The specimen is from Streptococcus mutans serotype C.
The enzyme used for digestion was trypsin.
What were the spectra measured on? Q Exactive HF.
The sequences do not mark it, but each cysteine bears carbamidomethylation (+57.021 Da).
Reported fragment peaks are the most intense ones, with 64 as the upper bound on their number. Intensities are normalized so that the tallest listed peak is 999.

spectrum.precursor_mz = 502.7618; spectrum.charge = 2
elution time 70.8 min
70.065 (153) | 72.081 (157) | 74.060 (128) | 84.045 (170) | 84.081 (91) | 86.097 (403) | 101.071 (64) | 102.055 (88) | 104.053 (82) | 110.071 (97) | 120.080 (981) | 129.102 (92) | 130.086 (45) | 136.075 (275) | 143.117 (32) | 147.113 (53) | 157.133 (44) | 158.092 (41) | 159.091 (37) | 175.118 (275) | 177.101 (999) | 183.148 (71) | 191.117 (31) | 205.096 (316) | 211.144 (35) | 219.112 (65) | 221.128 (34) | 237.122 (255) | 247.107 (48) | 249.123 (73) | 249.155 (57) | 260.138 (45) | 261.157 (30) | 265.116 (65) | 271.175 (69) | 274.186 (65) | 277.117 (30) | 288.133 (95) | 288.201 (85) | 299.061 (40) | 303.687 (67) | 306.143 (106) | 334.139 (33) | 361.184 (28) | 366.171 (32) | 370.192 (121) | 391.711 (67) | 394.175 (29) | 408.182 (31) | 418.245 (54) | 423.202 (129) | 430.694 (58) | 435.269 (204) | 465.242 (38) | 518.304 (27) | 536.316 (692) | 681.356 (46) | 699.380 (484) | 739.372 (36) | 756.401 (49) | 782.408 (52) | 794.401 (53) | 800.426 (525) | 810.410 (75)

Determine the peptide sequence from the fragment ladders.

The precursor has m/z 502.7618 and charge 2+, which gives a neutral mass of 1003.509 Da.

The y series is read from the C-terminus and starts from water plus a proton (19.018):
y1 175.118: +156.100 = R
y2 288.201: +113.083 = L/I
y3 435.269: +147.068 = F
y4 536.316: +101.047 = T
y5 699.380: +163.064 = Y
y6 800.426: +101.046 = T
Going from the last y ion to the whole peptide (MH+): 204.09 = possibly F + G

With a proton (1.007) as the starting point, the b ladder from the N-terminus reads:
b2 205.096: +204.089 = possibly F + G
b3 306.143: +101.047 = T

What the steps support is {204.089}TYTFLR; they leave the rest open. I and L are not distinguished.

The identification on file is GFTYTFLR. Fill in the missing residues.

204.089: GF, 204.090 by calculation
Peptide mass: 1003.513 Da (calculated).

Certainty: 99%
Matched peaks: 175.118 is y1, 288.201 is y2, 435.269 is y3, 536.316 is y4, 699.380 is y5, 800.426 is y6, 205.096 is b2, 306.143 is b3, 158.092 is y1-NH3, 271.175 is y2-NH3, 418.245 is y3-NH3, 518.304 is y4-H2O, 782.408 is y6-H2O, 391.711 is y6-H2O²⁺, 465.242 is y7-H2O²⁺, 288.133 is b3-H2O, 177.101 is a2, 221.128 is internal FT-CO, 237.122 is internal TY-CO, 247.107 is internal TY-H2O, 249.123 is internal FT, 261.157 is internal FL, 265.116 is internal TY, 74.060 is immonium T, 86.097 is immonium L/I, 120.080 is immonium F, 136.075 is immonium Y